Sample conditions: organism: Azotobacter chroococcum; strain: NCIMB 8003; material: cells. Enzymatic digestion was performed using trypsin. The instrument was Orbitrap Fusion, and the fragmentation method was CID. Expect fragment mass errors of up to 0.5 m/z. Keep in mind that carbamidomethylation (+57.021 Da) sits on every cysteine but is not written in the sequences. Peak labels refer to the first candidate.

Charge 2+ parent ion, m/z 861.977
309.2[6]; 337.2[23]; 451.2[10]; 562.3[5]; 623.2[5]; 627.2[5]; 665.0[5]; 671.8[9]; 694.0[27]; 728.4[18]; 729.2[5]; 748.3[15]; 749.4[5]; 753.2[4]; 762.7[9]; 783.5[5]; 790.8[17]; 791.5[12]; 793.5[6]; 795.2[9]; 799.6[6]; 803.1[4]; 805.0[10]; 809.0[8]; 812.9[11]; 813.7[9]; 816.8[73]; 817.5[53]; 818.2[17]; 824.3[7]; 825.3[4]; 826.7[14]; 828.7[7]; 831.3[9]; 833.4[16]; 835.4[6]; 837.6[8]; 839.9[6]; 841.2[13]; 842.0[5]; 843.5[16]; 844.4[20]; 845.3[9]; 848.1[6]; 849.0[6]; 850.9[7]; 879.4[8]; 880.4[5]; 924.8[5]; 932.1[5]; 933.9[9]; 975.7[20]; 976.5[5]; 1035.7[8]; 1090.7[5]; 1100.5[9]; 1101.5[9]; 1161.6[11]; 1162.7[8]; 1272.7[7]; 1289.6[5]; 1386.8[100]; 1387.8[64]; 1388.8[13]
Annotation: y3 +LYR = 451.2, y6 +QIV = 791.5, y8 +IA = 975.7, y9 +D = 1090.7, y10 +A = 1161.6, y11 +Q = 1289.6, y12 +P = 1386.8, y12++ = 694.0, y13++ +H = 762.7, y15++ +AG = 826.7, b4 = 337.2, b6 +PQ = 562.3, b8 +AD = 748.3, y15-H2O++ = 817.5, b9-H2O = 843.5, b9-NH3 = 844.4, a4 = 309.2, a9 = 833.4, b8 isotope = 749.4, b9-NH3 isotope = 845.3, y8 isotope = 976.5, y10 isotope = 1162.7, y12 isotope = 1387.8
Best match: AAGHPQADIAQIVLYR
Certainty: very strong, 99%
Mods: none; Chemical formula: C77H123N23O22; Calculated mass: 1721.9213 Da; Measured neutral mass: 1721.939 Da